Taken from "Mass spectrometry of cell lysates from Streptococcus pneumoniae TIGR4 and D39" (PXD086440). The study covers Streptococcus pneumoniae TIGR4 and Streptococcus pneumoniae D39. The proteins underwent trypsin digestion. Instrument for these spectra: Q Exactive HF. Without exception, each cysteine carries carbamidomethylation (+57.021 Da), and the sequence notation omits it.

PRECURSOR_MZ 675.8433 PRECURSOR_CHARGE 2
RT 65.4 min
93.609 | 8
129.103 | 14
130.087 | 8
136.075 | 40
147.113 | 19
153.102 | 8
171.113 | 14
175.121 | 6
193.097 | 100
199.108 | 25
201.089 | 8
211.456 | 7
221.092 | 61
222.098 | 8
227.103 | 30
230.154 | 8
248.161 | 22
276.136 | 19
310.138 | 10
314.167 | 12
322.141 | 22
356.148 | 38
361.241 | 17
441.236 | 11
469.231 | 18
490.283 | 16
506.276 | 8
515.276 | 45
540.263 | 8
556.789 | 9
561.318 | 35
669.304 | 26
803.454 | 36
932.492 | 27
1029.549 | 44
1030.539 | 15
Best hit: GYTPEEIAELTK, 0.99
Modifications: none | Molecular formula: C60H95N13O22 | Precursor mass error: +0.4 ppm | Share of listed intensity explained: 82% | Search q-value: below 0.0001 | Protein's organism: Streptococcus pneumoniae
Explained peaks:
| m/z | ion |
|---|---|
| 147.113 | y1 +K |
| 248.161 | y2 +T |
| 361.241 | y3 +L |
| 490.283 | y4 +E |
| 561.318 | y5 +A |
| 803.454 | y7 +EI |
| 932.492 | y8 +E |
| 1029.549 | y9 +P |
| 515.276 | y9++ |
| 221.092 | b2 +GY |
| 322.141 | b3 +T |
| 129.103 | y1-H2O |
| 130.087 | y1-NH3 |
| 230.154 | y2-H2O |
| 506.276 | y9-H2O++ |
| 556.789 | y10-H2O++ |
| 193.097 | a2 |
| 171.113 | internal-TP-CO |
| 199.108 | internal-TP |
| 201.089 | internal-AE |
| 227.103 | internal-PE |
| 469.231 | internal-PEEI |
| 540.263 | internal-PEEIA |
| 669.304 | internal-PEEIAE |
| 136.075 | immonium Y |